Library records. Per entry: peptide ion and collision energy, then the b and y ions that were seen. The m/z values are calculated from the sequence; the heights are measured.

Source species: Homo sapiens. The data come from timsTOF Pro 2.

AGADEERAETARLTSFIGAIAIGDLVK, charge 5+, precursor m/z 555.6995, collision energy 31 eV
359.265	84	y3
474.292	59	y4
531.314	86	y5
629.295	54	b12++
644.398	63	y6
715.435	88	y7
779.876	67	b15++
828.519	51	y8
853.411	100	b16++
899.556	66	y9
909.953	82	b17++
938.463	77	b18++
956.578	43	y10
973.982	88	b19++
1030.524	59	b20++

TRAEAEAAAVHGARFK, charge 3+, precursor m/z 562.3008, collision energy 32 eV
358.204	66	y6++
407.738	35	y7++
436.217	35	b9++
443.256	45	y8++
458.236	22	b4
521.319	30	y4
529.273	37	b5
578.341	100	y5
578.815	33	y11++
658.315	29	b6
714.373	33	y14++
715.400	30	y6
729.353	44	b7
800.390	19	b8
814.468	25	y7
871.427	44	b9
885.505	7	y8
970.495	21	b10
1356.702	10	y13

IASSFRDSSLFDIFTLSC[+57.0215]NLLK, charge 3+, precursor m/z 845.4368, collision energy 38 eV
260.197	41	y2
373.281	46	y3
424.239	77	y7++
474.763	57	y8++
487.324	20	y4
532.772	63	b10++
548.297	20	y9++
606.306	67	b11++
647.354	91	y5
663.820	100	b12++
720.362	31	b13++
734.387	100	y6
777.389	28	b7
792.429	66	y13++
835.945	33	y14++
844.420	40	b15++
847.471	77	y7
864.421	24	b8
900.962	21	b16++
944.478	60	b17++
948.518	87	y8
951.453	17	b9
1064.537	31	b10
1095.587	65	y9
1132.075	43	y19++
1138.057	39	b20++
1175.591	24	y20++
1211.110	35	y21++
1211.605	93	b11
1323.698	21	y11
1326.632	25	b12
1439.717	48	b13
1470.766	21	y12
1670.882	16	y14

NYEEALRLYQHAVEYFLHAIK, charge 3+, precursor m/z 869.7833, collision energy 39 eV
468.293	68	y4
510.779	33	y8++
536.199	49	b4
581.377	39	y5
595.832	37	y10++
640.817	67	b10++
664.362	69	y11++
709.347	64	b11++
720.320	68	b6
728.445	69	y6
744.865	100	b12++
794.399	71	b13++
858.921	65	b14++
876.421	41	b7
891.509	63	y7
940.452	42	b15++
989.505	87	b8
1001.057	68	y16++
1020.551	51	y8
1036.576	58	y17++
1070.529	67	b17++
1101.097	56	y18++
1119.620	49	y9
1139.058	16	b18++
1152.568	54	b9
1165.618	65	y19++
1190.657	21	y10
1280.627	53	b10

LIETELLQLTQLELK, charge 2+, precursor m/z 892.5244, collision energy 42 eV
356.218	30	b3
389.239	44	y3
457.266	61	b4
502.324	74	y4
586.308	82	b5
630.382	31	y5
699.392	59	b6
731.430	94	y6
812.476	61	b7
844.514	65	y7
940.535	52	b8
972.572	100	y8
1053.619	28	b9
1085.656	82	y9
1154.667	32	b10
1198.741	47	y10
1327.783	35	y11
1395.809	12	b12
1428.831	38	y12
1557.873	26	y13

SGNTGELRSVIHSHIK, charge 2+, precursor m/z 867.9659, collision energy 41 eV
397.256	70	y3
621.347	47	y5
734.431	100	y6
833.499	50	y7
1001.501	35	b10
1114.585	36	b11
1251.644	46	b12
1338.676	45	b13

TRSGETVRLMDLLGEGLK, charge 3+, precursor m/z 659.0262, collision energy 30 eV
317.218	63	y3
531.252	72	b5
566.301	93	b10++
623.814	96	b11++
729.451	81	y7
765.409	65	b14++
815.945	100	y15++
829.930	71	b15++
858.441	90	b16++
914.983	52	b17++
1088.602	53	y10